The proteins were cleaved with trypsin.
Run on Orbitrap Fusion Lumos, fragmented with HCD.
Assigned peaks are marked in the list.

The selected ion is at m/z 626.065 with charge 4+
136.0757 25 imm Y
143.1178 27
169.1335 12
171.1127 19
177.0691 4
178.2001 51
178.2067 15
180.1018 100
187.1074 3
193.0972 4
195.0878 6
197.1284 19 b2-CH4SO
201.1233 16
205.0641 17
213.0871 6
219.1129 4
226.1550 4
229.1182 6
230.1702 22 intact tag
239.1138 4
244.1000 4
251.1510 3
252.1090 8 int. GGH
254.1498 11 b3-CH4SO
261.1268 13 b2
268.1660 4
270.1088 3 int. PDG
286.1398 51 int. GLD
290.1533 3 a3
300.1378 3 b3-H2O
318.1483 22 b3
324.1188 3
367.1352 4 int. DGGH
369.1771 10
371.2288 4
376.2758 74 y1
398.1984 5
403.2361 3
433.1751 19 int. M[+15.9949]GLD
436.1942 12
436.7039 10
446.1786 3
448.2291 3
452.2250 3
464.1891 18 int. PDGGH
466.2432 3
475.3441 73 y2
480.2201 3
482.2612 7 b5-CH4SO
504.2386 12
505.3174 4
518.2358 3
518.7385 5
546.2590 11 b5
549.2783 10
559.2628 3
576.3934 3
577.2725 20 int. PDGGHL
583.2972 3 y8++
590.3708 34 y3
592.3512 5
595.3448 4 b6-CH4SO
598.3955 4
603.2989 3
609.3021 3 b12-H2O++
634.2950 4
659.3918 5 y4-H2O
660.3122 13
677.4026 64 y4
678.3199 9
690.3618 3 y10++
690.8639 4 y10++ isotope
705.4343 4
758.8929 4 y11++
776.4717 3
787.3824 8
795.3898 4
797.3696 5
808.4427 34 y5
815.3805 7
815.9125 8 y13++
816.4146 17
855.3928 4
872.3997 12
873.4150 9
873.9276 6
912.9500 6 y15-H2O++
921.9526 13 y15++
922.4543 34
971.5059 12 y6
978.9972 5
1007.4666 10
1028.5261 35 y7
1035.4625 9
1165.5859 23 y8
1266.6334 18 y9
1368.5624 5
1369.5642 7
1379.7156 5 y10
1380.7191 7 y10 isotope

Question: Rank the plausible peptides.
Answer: IM[+15.9949]GLDLPDGGHLTHGYMSDVK[+229.1629], 0.99

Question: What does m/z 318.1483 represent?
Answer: For m/z 318.1483, the assignment is b3: the first 3 residues (IMG), charge 1+.

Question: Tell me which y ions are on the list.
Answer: y1, y2, y3, y4, y5, y6, y7, y8, y9, y10, y11, y13 and y15.

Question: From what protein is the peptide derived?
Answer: Serine hydroxymethyltransferase, mitochondrial (Shmt2, Q9CZN7), residues 161 to 181.

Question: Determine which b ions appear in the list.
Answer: b2, b3 and b5.